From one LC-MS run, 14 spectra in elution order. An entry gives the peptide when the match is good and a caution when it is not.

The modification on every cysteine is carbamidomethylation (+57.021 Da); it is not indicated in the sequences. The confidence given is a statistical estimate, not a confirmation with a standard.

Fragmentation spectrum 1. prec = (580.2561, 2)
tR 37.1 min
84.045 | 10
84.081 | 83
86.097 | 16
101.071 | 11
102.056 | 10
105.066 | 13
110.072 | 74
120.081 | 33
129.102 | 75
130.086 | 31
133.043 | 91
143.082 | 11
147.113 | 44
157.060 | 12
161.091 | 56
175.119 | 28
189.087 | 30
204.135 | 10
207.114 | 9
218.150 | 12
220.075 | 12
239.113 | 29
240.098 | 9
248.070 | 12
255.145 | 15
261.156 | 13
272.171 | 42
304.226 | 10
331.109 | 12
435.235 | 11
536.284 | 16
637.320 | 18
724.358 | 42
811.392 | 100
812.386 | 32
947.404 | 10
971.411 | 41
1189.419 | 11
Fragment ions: {"175.12": "y1+ +R", "272.17": "y2+ +P", "435.24": "y3+ +Y", "536.28": "y4+ +T", "637.32": "y5+ +T", "724.36": "y6+ +S", "811.39": "y7+ +S", "971.41": "y8+ +C", "189.09": "b2+ +TS", "255.15": "y2-NH3+", "331.11": "b3-H2O+", "161.09": "a2+", "133.04": "C(cam) immonium"}
Match: TSCSSTTYPR (0.99)

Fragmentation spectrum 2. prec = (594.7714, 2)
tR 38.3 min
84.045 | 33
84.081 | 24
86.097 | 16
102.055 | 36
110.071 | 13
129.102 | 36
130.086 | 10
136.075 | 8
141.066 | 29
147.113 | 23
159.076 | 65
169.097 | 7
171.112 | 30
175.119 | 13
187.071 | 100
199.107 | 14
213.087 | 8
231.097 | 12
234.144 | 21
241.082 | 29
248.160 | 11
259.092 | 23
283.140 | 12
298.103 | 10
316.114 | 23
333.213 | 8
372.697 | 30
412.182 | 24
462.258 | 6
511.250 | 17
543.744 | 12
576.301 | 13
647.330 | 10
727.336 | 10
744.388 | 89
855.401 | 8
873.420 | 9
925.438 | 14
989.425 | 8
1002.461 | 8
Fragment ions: {"147.11": "y1+ +K", "234.14": "y2+ +S", "333.21": "y3+ +V", "462.26": "y4+ +E", "576.30": "y5+ +N", "647.33": "y6+ +A", "744.39": "y7+ +P", "372.70": "y7++", "187.07": "b2+ +GE", "316.11": "b3+ +E", "129.10": "y1-H2O+", "130.09": "y1-NH3+", "298.10": "b3-H2O+", "159.08": "a2+", "169.10": "int PA", "231.10": "int EE-CO", "241.08": "int EE-H2O", "259.09": "int EE", "283.14": "int PAN", "412.18": "int EPAN", "511.25": "int PANEV", "84.05": "E-H2O immonium", "84.08": "K-NH3 immonium", "102.06": "E immonium"}
Match: GEEEPANEVSK (0.99)

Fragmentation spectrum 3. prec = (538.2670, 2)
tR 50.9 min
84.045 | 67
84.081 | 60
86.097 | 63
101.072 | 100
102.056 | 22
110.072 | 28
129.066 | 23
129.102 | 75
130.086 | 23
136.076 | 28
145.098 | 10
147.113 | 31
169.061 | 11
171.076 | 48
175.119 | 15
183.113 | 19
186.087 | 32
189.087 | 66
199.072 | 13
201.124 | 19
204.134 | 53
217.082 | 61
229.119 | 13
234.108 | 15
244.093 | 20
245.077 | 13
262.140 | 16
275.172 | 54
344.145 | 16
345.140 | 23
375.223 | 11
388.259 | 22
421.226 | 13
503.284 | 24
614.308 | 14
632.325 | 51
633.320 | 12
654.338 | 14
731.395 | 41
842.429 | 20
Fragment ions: {"147.11": "y1+ +K", "204.13": "y2+ +G", "275.17": "y3+ +A", "388.26": "y4+ +I", "503.28": "y5+ +D", "632.33": "y6+ +E", "731.40": "y7+ +V", "217.08": "b2+ +TD", "345.14": "b3+ +Q", "129.10": "y1-H2O+", "130.09": "y1-NH3+", "842.43": "y8-NH3+", "421.23": "y8-H2O++", "199.07": "b2-H2O+", "189.09": "a2+", "129.07": "int AG", "201.12": "int VE-CO", "229.12": "int VE", "244.09": "int DQ", "245.08": "int ED", "344.15": "int VED", "84.05": "E-H2O immonium", "84.08": "K-NH3 immonium", "86.10": "L/I immonium", "101.07": "Q immonium", "102.06": "E immonium"}
Match: TDQVEDIAGK (0.99)

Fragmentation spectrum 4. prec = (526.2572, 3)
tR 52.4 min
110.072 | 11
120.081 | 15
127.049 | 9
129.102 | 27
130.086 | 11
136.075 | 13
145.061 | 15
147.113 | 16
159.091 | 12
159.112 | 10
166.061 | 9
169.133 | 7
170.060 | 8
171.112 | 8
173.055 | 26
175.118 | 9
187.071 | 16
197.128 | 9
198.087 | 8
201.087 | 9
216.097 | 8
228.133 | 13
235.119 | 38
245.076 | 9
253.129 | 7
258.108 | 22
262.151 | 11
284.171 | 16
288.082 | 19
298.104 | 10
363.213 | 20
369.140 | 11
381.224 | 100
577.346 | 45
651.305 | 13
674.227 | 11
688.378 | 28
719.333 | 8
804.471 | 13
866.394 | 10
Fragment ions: {"147.11": "y1+ +K", "284.17": "y2+ +H", "381.22": "y3+ +P", "577.35": "y5+ +PV", "804.47": "y7+ +VQ", "173.06": "b2+ +DG", "288.08": "b3+ +D", "674.23": "b7+", "129.10": "y1-H2O+", "130.09": "y1-NH3+", "363.21": "y3-H2O+", "688.38": "y6-NH3+", "145.06": "a2+", "169.13": "int PV-CO", "171.11": "int AV", "187.07": "int EG", "197.13": "int PV", "201.09": "int EA", "228.13": "int VQ", "235.12": "int PH", "245.08": "int DE", "258.11": "int GEA", "110.07": "H immonium"}
Match: DGDEGEAVVQPVPHK (0.99)

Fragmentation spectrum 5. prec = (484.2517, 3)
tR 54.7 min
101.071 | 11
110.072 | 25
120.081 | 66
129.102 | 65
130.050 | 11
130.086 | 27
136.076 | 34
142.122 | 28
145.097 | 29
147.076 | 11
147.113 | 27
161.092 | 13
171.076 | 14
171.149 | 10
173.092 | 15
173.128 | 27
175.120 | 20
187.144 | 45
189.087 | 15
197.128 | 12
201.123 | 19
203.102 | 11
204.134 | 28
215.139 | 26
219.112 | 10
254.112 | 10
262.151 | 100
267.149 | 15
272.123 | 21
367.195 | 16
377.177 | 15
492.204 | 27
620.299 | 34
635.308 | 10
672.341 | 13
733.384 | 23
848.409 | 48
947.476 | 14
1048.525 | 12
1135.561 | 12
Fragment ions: {"175.12": "y1+ +R", "262.15": "y2+ +S", "377.18": "y3+ +D", "492.20": "y4+ +D", "620.30": "y5+ +K", "733.38": "y6+ +I", "367.20": "y6++", "848.41": "y7+ +D", "947.48": "y8+ +V", "1048.53": "y9+ +T", "1135.56": "y10+ +S", "215.14": "b2+ +IT", "197.13": "b2-H2O+", "187.14": "a2+", "161.09": "int TS-CO", "171.08": "int TS-H2O", "173.13": "int TV-CO", "189.09": "int TS", "201.12": "int TV", "203.10": "int TT"}
Match: ITTSTVDIKDDSR (0.99)

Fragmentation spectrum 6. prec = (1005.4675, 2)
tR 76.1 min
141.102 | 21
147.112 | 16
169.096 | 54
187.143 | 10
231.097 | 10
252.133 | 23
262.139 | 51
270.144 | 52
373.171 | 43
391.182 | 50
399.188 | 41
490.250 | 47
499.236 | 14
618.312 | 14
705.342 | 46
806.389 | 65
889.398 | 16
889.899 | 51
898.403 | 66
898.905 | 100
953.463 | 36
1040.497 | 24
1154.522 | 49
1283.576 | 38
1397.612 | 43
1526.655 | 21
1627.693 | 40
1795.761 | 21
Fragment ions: {"147.11": "y1+ +K", "262.14": "y2+ +D", "391.18": "y3+ +E", "490.25": "y4+ +V", "618.31": "y5+ +Q", "705.34": "y6+ +S", "806.39": "y7+ +T", "953.46": "y8+ +F", "1040.50": "y9+ +S", "1154.52": "y10+ +N", "1283.58": "y11+ +E", "1397.61": "y12+ +N", "1526.66": "y13+ +E", "1627.69": "y14+ +T", "898.40": "y16++ +PA", "373.17": "y3-H2O+", "889.40": "y16-H2O++", "889.90": "y16-NH3++", "187.14": "a2+", "141.10": "int PA-CO", "169.10": "int PA", "231.10": "int TE", "252.13": "int TPA-H2O", "270.14": "int TPA", "399.19": "int PATE", "898.91": "y16++ isotope"}
Match: LTPATENENSFTSQVEDK (0.99)

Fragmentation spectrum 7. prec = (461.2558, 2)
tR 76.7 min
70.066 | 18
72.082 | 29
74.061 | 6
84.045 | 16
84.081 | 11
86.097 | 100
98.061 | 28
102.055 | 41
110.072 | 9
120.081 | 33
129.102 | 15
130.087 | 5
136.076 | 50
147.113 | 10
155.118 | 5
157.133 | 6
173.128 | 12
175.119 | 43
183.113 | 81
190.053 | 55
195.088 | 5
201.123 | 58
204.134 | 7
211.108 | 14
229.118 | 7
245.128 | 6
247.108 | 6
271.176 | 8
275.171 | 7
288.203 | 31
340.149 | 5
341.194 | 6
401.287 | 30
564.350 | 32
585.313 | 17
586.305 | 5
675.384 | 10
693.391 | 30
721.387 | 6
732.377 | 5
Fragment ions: {"175.12": "y1+ +R", "288.20": "y2+ +L", "401.29": "y3+ +L", "564.35": "y4+ +Y", "693.39": "y5+ +E", "229.12": "b2+ +EV", "271.18": "y2-NH3+", "675.38": "y5-H2O+", "211.11": "b2-H2O+", "340.15": "b3-H2O+", "102.06": "a1+", "201.12": "a2+", "72.08": "V immonium", "84.05": "E-H2O immonium", "86.10": "L/I immonium", "136.08": "Y immonium"}
Match: EVEYLLR (0.90); else LSAIDFAGK (0.10)
Another sequence also explains some of the peaks.

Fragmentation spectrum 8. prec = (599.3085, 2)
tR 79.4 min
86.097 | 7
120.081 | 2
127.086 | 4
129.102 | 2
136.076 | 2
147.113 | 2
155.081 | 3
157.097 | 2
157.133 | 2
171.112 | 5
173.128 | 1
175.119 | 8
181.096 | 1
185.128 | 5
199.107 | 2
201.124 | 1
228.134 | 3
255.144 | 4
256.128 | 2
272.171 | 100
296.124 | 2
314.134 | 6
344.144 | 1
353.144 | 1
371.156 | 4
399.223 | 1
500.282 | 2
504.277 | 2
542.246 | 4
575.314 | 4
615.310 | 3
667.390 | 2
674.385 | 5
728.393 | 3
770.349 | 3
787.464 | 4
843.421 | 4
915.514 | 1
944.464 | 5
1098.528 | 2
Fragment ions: {"175.12": "y1+ +R", "272.17": "y2+ +P", "500.28": "y4+ +ID", "615.31": "y5+ +D", "728.39": "y6+ +L", "843.42": "y7+ +D", "944.46": "y8+ +T", "157.10": "b2+ +VG", "255.14": "y2-NH3+", "129.10": "a2+", "127.09": "int GP-CO", "155.08": "int GP", "171.11": "int PT-CO", "181.10": "int PT-H2O", "199.11": "int PT", "256.13": "int GPT", "296.12": "int PTD-H2O", "314.13": "int PTD", "344.14": "int DLD", "371.16": "int GPTD", "542.25": "int PTDLD", "86.10": "L/I immonium"}
Match: VGPTDLDIDPR (0.99)
Probably mixed in: LAVQLVAGGSGVK [z=2] - y1+ 147.11, b2+ 185.13, y6+ 504.28, y7+ 575.31, y8+ 674.39, y9+ 787.46

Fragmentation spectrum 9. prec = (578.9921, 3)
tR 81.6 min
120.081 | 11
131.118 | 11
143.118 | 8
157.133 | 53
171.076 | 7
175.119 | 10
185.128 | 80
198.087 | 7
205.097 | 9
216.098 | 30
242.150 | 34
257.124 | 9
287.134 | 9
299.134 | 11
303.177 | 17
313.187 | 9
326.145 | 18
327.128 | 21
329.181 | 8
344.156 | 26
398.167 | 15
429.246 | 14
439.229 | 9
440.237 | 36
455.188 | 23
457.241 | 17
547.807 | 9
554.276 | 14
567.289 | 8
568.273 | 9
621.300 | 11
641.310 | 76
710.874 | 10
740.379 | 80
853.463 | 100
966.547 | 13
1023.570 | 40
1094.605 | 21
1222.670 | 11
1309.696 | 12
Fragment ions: {"175.12": "y1+ +R", "303.18": "y3+ +GA", "440.24": "y4+ +H", "554.28": "y5+ +N", "641.31": "y6+ +S", "740.38": "y7+ +V", "853.46": "y8+ +I", "966.55": "y9+ +I", "1023.57": "y10+ +G", "1094.61": "y11+ +A", "547.81": "y11++", "1222.67": "y13+ +GA", "1309.70": "y14+ +S", "185.13": "b2+ +IA", "710.87": "y15-NH3++", "157.13": "a2+", "198.09": "int QS-H2O", "216.10": "int QS", "242.15": "int IQ", "257.12": "int GAAG", "287.13": "int SGAA", "313.19": "int AIQ", "329.18": "int IQS", "344.16": "int QSGA"}
Match: IAIQSGAAGIIVSNHGAR (0.99)

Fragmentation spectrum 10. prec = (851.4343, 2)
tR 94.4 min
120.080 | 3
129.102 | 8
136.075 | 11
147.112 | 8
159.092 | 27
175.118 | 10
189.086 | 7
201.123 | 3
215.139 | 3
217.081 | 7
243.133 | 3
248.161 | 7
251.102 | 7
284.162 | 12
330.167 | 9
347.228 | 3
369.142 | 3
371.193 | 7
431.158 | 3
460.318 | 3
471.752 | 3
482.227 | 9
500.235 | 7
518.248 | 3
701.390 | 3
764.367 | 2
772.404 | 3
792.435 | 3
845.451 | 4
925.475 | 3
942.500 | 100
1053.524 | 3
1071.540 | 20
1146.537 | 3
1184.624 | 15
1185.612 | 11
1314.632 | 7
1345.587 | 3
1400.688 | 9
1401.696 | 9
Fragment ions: {"175.12": "y1+ +R", "701.39": "y6+", "845.45": "y8+ +GS", "942.50": "y9+ +P", "471.75": "y9++", "1071.54": "y10+ +E", "1184.62": "y11+ +L", "1400.69": "y13+ +SE", "189.09": "b2+ +TS", "518.25": "b5+ +LSE", "925.48": "y9-NH3+", "1053.52": "y10-H2O+", "284.16": "b3-H2O+", "371.19": "b4-H2O+", "500.24": "b5-H2O+", "201.12": "int SL", "215.14": "int EL-CO", "217.08": "int SE", "243.13": "int EL", "330.17": "int LSE", "1401.70": "y13+ isotope"}
Match: TSLSELEPGSAVNLER (0.99)

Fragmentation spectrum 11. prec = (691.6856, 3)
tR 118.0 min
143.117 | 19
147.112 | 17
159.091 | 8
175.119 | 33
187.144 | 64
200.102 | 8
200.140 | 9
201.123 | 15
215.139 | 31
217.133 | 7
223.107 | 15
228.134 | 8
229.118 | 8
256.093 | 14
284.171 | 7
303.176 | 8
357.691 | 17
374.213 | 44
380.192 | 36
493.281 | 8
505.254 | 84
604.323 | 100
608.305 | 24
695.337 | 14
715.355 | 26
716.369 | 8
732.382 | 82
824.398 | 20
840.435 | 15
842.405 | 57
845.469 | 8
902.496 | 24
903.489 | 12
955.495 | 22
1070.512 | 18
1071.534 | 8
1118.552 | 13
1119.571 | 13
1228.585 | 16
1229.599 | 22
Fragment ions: {"175.12": "y1+ +R", "303.18": "y2+ +Q", "374.21": "y3+ +A", "505.25": "y4+ +M", "604.32": "y5+ +V", "732.38": "y6+ +Q", "845.47": "y7+ +L", "902.50": "y8+ +G", "1118.55": "y10+ +DT", "380.19": "b3+ +LEH", "493.28": "b4+ +L", "608.31": "b5+ +D", "695.34": "b6+ +S", "842.41": "b7+ +F", "955.50": "b8+ +I", "1070.51": "b9+ +D", "1228.59": "b11+ +TG", "715.36": "y6-NH3+", "824.40": "b7-H2O+", "215.14": "a2+", "200.10": "int AQ", "200.14": "int QV-CO", "201.12": "int LD-CO", "228.13": "int QV", "229.12": "int LD", "1229.60": "b11+ isotope"}
Match: LEHLDSFIDTGLQVMAQR (0.99)

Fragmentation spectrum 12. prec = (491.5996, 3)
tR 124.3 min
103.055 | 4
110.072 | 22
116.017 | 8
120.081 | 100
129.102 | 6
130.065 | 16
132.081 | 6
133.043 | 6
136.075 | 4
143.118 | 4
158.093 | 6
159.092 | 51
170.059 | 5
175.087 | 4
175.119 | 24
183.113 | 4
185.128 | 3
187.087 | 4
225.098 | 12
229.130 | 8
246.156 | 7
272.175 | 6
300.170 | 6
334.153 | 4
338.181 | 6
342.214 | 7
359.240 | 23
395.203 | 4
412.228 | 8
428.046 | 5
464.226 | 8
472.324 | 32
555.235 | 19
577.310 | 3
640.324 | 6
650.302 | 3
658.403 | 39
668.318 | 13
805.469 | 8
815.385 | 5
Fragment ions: {"175.12": "y1+ +R", "246.16": "y2+ +A", "359.24": "y3+ +L", "472.32": "y4+ +L", "658.40": "y5+ +W", "805.47": "y6+ +F", "225.10": "b2+ +HS", "338.18": "b3+ +I", "395.20": "b4+ +G", "555.24": "b5+ +C", "668.32": "b6+ +L", "815.39": "b7+ +F", "158.09": "y1-NH3+", "229.13": "y2-NH3+", "342.21": "y3-NH3+", "650.30": "b6-H2O+", "640.32": "a6+", "185.13": "int LA", "272.18": "int WL-CO", "300.17": "int WL", "334.15": "int FW", "110.07": "H immonium", "120.08": "F immonium", "133.04": "C(cam) immonium", "159.09": "W immonium"}
Match: HSIGCLFWLLAR (0.99)

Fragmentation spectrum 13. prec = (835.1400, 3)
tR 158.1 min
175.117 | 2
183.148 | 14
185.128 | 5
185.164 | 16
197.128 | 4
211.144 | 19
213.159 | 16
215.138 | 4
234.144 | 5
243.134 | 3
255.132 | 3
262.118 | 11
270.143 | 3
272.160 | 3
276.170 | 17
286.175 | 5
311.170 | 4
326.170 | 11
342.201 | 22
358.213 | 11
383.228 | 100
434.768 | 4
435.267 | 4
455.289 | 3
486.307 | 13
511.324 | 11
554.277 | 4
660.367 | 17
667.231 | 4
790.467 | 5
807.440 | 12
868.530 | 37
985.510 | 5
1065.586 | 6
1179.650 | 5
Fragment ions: {"286.18": "y3+ +PGL", "383.23": "y4+ +P", "511.32": "y5+ +K", "868.53": "y8+ +PLF", "434.77": "y8++", "213.16": "b2+ +VL", "342.20": "b3+ +E", "455.29": "b4+ +L", "1065.59": "b10+", "185.16": "a2+", "183.15": "int LP-CO", "197.13": "int PV", "211.14": "int LP", "215.14": "int LE-CO", "243.13": "int LE", "262.12": "int FN", "276.17": "int FK", "311.17": "int NPV", "326.17": "int PID", "358.21": "int PLF", "486.31": "int PLFK", "435.27": "y8++ isotope"}
Match: VLELPIDVEGIFNPVPLFKPPGL (0.90)

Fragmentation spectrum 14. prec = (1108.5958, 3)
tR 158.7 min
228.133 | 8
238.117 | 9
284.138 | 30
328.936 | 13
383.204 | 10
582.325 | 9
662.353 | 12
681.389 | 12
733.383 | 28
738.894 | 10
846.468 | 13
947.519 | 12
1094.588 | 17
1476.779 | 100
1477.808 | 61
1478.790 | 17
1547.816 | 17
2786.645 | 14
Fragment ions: {"662.35": "y6+", "733.38": "y7+ +A", "846.47": "y8+ +I", "947.52": "y9+ +T", "1094.59": "y10+ +F", "1476.78": "y13+ +PWV", "738.89": "y13++", "1547.82": "y14+ +A", "228.13": "int LN", "284.14": "int PW", "582.33": "int PGTVLN"}
Match: ILVASAGNDGPTPGTVLNVAPWVFTIAASTLDR (0.40); else LLVASAGNDGPTPGTVLNVAPWVFTIAASTLDR (0.20); else another sequence or form (0.40)
The sequence fits with Ile and with Leu.

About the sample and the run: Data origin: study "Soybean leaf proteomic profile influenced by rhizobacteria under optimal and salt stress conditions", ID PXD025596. The sample under study is from Glycine max. The sample: material: leaf; setting: growth chamber, vermiculite; time: 28 days after planting. The digest was prepared with trypsin. Instrument of acquisition: Q Exactive HF.